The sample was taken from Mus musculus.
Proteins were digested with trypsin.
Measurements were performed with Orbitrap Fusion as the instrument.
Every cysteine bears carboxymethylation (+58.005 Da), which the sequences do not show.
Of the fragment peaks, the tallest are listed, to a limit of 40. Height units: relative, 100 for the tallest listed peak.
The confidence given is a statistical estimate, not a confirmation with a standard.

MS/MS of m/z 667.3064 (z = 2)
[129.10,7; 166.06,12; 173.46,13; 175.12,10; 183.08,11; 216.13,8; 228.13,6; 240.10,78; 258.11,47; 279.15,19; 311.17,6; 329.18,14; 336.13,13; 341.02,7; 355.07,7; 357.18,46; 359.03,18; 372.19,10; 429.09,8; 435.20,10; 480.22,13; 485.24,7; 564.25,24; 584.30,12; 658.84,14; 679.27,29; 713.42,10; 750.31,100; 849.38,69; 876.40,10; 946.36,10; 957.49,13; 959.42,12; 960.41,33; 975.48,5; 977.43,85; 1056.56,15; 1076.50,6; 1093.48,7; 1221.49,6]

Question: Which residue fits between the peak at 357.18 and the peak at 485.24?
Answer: Measured gap 128.06 versus residue mass 128.06: a match to glutamine (Q).

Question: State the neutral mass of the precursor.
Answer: Using (m/z − 1.00728) × 2, the mass is 1332.598 Da.

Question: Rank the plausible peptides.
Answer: (ac)-ASGVQVADEVCR
Chance of being right: 99%

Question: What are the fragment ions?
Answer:
| m/z | ion |
|---|---|
| 175.12 | y1 |
| 336.13 | y2 |
| 435.20 | y3 |
| 564.25 | y4 |
| 679.27 | y5 |
| 750.31 | y6 |
| 849.38 | y7 |
| 977.43 | y8 |
| 1076.50 | y9 |
| 258.11 | b3 |
| 357.18 | b4 |
| 485.24 | b5 |
| 584.30 | b6 |
| 959.42 | y8-H2O |
| 960.41 | y8-NH3 |
| 480.22 | y8-H2O^2 |
| 183.08 | b2-H2O |
| 240.10 | b3-H2O |
| 329.18 | a4 |
| 228.13 | int VQ |
| 372.19 | int SGVQ |

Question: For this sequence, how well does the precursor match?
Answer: The calculated m/z equals 667.3063; accordingly, the error equals +0.2 ppm.

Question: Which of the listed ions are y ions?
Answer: y1, y2, y3, y4, y5, y6, y7, y8 and y9.

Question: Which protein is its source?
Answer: Destrin (Dstn, Q9R0P5), residues 2 to 13.